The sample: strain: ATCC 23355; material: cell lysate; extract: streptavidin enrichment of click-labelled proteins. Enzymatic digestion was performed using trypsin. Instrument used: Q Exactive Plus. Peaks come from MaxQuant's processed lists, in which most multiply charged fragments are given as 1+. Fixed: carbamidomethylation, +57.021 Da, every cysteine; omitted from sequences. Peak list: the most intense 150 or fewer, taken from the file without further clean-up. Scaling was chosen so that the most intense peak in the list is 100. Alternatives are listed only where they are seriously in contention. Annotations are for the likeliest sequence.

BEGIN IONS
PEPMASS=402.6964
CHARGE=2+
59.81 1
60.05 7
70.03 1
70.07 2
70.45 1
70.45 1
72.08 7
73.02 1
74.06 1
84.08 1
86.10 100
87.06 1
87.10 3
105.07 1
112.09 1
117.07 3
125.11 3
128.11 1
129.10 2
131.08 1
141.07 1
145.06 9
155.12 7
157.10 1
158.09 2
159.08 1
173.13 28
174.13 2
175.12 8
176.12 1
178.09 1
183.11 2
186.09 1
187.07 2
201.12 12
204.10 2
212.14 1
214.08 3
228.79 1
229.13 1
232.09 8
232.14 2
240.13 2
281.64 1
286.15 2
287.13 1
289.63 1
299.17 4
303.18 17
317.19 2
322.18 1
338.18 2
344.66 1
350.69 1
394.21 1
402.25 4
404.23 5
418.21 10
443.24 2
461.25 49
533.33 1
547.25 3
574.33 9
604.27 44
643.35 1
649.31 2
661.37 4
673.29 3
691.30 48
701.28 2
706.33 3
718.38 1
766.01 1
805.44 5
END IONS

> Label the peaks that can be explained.
y1+ (175.12), y2+ (232.14), y3+ (303.18), y4+ (418.21), y5+ (547.25), y6+ (604.27), y7+ (691.30), b2+ (201.12), y1-NH3+ (158.09), y3-NH3+ (286.15), y7-H2O+ (673.29), b2-H2O+ (183.11), b3-H2O+ (240.13), a2+ (173.13), internal SG-CO (117.07), internal SG (145.06), internal GE-CO (159.08), internal GE (187.07), S immonium (60.05), L/I immonium (86.10), R-NH3 immonium (112.09), L/I immonium isotope (87.10), a2+ isotope (174.13), y1+ isotope (176.12)

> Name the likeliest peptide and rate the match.
#1 LSGEDAGR: 0.99

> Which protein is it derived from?
2-oxoglutarate dehydrogenase E1 component (sucA, A0ABD0BRS9), residues 615 to 622 (shared; other genes: 5).